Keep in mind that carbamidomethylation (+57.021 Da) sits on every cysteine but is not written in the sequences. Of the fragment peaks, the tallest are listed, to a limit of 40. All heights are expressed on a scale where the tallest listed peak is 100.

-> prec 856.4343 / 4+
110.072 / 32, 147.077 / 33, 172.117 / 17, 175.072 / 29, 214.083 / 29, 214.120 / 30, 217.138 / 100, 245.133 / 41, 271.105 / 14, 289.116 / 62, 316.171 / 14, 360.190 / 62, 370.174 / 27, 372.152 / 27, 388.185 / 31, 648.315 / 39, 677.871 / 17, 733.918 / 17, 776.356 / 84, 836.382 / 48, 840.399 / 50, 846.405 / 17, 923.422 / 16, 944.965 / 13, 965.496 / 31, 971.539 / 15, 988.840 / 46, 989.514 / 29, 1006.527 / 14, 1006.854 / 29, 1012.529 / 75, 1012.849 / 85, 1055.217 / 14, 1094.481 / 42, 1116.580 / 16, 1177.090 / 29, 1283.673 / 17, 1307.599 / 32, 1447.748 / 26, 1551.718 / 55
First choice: SSGGVAANDVIVHITLHSLPFGGVGNSGMGSYHGK
Probability: 90%
PTMs: none; Error: +7.1 ppm; Bond coverage: 12 of 34; Residues whose order the peaks leave open: A7-V12, H13-L16, H17-L19, P20-F21, G22-V24, G25-N26, G28-M29, G30-K35
Fragment ions:
110.072 / 32 [imm H], 147.077 / 33 [a2], 172.117 / 17 [unassigned], 175.072 / 29 [b2], 214.083 / 29 [b3-H2O], 214.120 / 30 [internal-GGV], 217.138 / 100 [unassigned], 245.133 / 41 [internal-PF], 271.105 / 14 [b4-H2O], 289.116 / 62 [b4], 316.171 / 14 [unassigned], 360.190 / 62 [a5], 370.174 / 27 [b5-H2O], 372.152 / 27 [internal-AAND], 388.185 / 31 [b5], 648.315 / 39 [y6], 677.871 / 17 [unassigned], 733.918 / 17 [unassigned], 776.356 / 84 [y16++], 836.382 / 48 [y8], 840.399 / 50 [b10-H2O], 846.405 / 17 [unassigned], 923.422 / 16 [y9], 944.965 / 13 [y19++], 965.496 / 31 [unassigned], 971.539 / 15 [unassigned], 988.840 / 46 [y29+++], 989.514 / 29 [unassigned], 1006.527 / 14 [unassigned], 1006.854 / 29 [unassigned], 1012.529 / 75 [y30+++], 1012.849 / 85 [unassigned], 1055.217 / 14 [unassigned], 1094.481 / 42 [y11], 1116.580 / 16 [unassigned], 1177.090 / 29 [y23++], 1283.673 / 17 [unassigned], 1307.599 / 32 [y14], 1447.748 / 26 [unassigned], 1551.718 / 55 [y16]

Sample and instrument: Sample species: Homo sapiens. The fragmentation method was HCD.